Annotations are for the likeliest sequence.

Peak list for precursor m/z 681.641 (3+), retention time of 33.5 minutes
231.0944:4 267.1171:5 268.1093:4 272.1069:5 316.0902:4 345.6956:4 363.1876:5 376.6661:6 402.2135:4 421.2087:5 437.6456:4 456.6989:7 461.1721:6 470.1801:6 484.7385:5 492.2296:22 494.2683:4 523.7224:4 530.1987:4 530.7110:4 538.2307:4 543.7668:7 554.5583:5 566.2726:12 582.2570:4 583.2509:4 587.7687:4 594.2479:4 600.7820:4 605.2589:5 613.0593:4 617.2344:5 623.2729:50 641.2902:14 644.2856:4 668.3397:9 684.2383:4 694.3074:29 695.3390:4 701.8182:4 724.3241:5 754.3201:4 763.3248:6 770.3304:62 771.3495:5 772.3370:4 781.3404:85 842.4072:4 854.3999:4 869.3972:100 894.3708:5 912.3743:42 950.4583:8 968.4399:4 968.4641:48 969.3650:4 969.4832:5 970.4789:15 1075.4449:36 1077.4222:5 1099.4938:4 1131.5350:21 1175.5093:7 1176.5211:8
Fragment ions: {"y3+": 363.19, "y4+": 492.23, "y5+": 623.27, "y6+": 694.31, "y7+": 781.34, "y8+": 912.37, "y8++": 456.70, "y9+": 1075.44, "y9++": 538.23, "y10++": 587.77, "y12++": 701.82, "b6+": 641.29, "b7+": 770.33, "b8+": 869.40, "b9+": 968.46, "b9++": 484.74, "b10+": 1131.54, "b10++": 566.27, "y5-H2O+": 605.26, "y7-H2O+": 763.32, "y8-H2O+": 894.37, "b7-H2O++": 376.67, "b9-H2O+": 950.46, "internal AMEE": 461.17}
Proposed peptides:
* DGKPQDEVVYMSAMEESK (confidence 99%)
Matched intensity: 75%
Bonds covered: 10 of 17
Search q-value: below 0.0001
From protein: DNA-directed RNA polymerase subunit beta (rpoB, B8GZW7)
Residues: 604-621

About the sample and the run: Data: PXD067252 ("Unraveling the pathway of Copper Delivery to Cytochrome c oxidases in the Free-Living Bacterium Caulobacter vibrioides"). Sample organism: Caulobacter vibrioides NA1000. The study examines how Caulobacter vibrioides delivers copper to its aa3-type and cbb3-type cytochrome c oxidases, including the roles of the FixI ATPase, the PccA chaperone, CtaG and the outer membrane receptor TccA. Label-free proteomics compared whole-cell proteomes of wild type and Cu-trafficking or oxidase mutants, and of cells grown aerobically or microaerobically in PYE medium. enzyme=trypsin. The mass spectrometer used for acquisition was timsTOF Pro.